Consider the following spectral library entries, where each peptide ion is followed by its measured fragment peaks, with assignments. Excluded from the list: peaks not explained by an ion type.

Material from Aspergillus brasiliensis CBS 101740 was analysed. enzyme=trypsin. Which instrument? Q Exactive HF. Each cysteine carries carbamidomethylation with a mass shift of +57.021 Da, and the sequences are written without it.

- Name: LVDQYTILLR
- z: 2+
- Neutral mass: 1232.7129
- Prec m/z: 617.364
Peak m/z, I, label
86.097, 100, immonium L/I
136.076, 22, immonium Y
175.119, 23, y1
185.165, 37, a2
197.129, 16, int(TI-H2O)
213.159, 20, b2
215.139, 18, int(TI)
615.421, 21, y5
778.477, 17, y6
906.541, 20, y7
1021.568, 45, y8
//
Match confidence: 99%

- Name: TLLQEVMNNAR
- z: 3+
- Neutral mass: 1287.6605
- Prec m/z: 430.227
Peak m/z, I, label
104.053, 56, immonium M
175.119, 64, y1
187.144, 76, a2
215.138, 38, b2
360.203, 24, y3
474.240, 78, y4
605.282, 100, y5
704.344, 28, y6
//
Match confidence: 99%

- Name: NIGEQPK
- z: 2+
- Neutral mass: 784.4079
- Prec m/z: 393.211
Peak m/z, I, label
70.066, 5, immonium P
84.045, 1, immonium E-H2O
84.081, 4, immonium K-NH3
86.097, 41, immonium L/I
87.056, 7, a1
101.071, 10, immonium Q
101.108, 2, immonium K
129.102, 11, y1-H2O
130.087, 2, y1-NH3
147.112, 7, y1
187.071, 4, int(GE)
200.139, 100, a2
226.119, 2, int(QP)
226.155, 11, y2-H2O
228.135, 7, b2
244.166, 67, y2
297.117, 1, int(GEQ-H2O)
315.129, 4, int(GEQ)
354.215, 7, y3-H2O
355.199, 8, y3-NH3
372.223, 3, y3
384.696, 2, precursor-NH3++
483.256, 2, y4-H2O
501.266, 3, y4
558.289, 50, y5
//
Match confidence: 98%